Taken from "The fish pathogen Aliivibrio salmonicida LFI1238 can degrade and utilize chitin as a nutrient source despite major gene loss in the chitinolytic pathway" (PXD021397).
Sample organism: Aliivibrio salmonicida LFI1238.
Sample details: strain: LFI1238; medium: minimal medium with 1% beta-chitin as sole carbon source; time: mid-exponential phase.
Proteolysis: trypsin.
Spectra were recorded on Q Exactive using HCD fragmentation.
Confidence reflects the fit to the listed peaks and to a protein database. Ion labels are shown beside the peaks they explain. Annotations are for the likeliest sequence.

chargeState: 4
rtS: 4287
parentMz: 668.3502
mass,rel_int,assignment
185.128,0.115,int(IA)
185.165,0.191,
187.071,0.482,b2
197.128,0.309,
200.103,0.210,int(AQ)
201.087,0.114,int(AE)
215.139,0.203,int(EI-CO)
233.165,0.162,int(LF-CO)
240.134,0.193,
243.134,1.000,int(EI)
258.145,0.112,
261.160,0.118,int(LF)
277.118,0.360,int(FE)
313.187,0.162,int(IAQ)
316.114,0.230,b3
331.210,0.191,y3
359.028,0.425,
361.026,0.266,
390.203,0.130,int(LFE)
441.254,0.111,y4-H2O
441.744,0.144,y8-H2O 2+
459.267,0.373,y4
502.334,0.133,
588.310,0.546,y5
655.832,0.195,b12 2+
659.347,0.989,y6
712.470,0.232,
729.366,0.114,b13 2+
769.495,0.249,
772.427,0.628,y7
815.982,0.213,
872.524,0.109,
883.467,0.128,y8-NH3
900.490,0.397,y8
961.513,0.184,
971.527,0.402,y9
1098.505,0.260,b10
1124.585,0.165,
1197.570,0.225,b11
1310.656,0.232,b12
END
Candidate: GEEVSRPLDDVLFEIAQLAEQGVR
ID confidence: 0.99
Calculated monoisotopic mass: 2669.3661 Da
From protein: tRNA-2-methylthio-N(6)-dimethylallyladenosine synthase (miaB, B6EIN8)
Position in protein: 171-194
Organism: Aliivibrio salmonicida
Order taken from the database: G1-E2, V4-D10, E14-I15, G22-R24